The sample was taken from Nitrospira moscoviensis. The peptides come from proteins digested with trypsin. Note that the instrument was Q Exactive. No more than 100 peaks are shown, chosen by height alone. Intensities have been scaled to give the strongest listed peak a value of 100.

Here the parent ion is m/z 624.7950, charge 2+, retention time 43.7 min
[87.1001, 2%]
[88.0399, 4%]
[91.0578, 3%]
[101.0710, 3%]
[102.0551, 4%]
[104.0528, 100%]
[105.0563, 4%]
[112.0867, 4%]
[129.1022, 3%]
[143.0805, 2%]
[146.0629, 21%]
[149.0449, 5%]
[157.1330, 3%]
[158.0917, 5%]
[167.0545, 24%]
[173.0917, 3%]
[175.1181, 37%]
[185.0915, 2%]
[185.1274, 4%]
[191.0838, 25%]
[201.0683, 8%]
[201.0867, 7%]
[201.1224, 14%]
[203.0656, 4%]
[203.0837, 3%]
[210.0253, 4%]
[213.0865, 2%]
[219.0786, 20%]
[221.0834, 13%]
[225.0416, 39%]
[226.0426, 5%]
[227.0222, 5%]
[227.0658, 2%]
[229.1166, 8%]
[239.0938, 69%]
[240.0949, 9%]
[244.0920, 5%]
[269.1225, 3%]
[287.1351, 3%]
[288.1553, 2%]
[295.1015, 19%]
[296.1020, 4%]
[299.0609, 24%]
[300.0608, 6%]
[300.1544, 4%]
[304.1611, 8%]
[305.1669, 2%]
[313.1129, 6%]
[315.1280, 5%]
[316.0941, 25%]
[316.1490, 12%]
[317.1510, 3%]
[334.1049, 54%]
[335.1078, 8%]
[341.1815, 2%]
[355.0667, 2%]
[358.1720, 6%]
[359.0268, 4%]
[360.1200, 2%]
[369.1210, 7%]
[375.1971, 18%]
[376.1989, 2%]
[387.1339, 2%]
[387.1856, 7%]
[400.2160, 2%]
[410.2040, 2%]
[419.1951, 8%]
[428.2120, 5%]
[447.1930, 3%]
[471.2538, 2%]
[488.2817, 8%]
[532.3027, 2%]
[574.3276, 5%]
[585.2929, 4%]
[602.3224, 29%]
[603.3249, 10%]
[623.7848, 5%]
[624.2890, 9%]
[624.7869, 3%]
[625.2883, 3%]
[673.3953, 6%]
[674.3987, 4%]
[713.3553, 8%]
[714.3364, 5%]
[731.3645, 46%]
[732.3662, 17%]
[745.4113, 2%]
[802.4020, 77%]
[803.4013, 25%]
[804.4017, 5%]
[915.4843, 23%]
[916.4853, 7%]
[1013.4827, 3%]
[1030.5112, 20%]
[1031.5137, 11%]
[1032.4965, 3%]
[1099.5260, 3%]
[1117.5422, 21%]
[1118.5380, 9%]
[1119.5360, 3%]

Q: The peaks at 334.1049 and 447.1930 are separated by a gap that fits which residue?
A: Taking the difference yields 113.0881, in agreement with leucine or isoleucine (L/I), residue mass 113.0841.

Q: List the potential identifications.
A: MSDLAENIAER (confidence 0.99)

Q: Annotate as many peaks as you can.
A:
mz,ion
88.0399,immonium D
102.0551,immonium E
104.0528,immonium M
105.0563,immonium M iso1
112.0867,immonium R-NH3
157.1330,internal LA-CO
158.0917,y1-NH3
173.0917,internal AE-CO
175.1181,y1
185.1274,internal LA
191.0838,a2
201.0683,b2-H2O
201.0867,internal AE
201.1224,internal DL-CO
203.0656,internal SD
219.0786,b2
229.1166,internal DL
244.0920,internal EN
287.1351,y2-NH3
300.1544,internal DLA
304.1611,y2
305.1669,y2 iso1
315.1280,internal AEN
316.0941,b3-H2O
316.1490,internal SDL
317.1510,internal SDL iso1
334.1049,b3
335.1078,b3 iso1
358.1720,y3-NH3
375.1971,y3
376.1989,y3 iso1
387.1856,internal SDLA
419.1951,a4
428.2120,internal LAEN
447.1930,b4
471.2538,y4-NH3
488.2817,y4
585.2929,y5-NH3
602.3224,y5
603.3249,y5 iso1
713.3553,y6-H2O
714.3364,y6-NH3
731.3645,y6
732.3662,y6 iso1
802.4020,y7
803.4013,y7 iso1
804.4017,y7 iso2
915.4843,y8
916.4853,y8 iso1
1013.4827,y9-NH3
1030.5112,y9
1031.5137,y9 iso1
1099.5260,y10-H2O
1117.5422,y10
1118.5380,y10 iso1
1119.5360,y10 iso2

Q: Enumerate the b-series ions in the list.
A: b2, b3 and b4.

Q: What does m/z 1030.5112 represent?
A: m/z: 1030.5112 | Ion: y9 | Description: the last 9 residues (DLAENIAER), charge 1+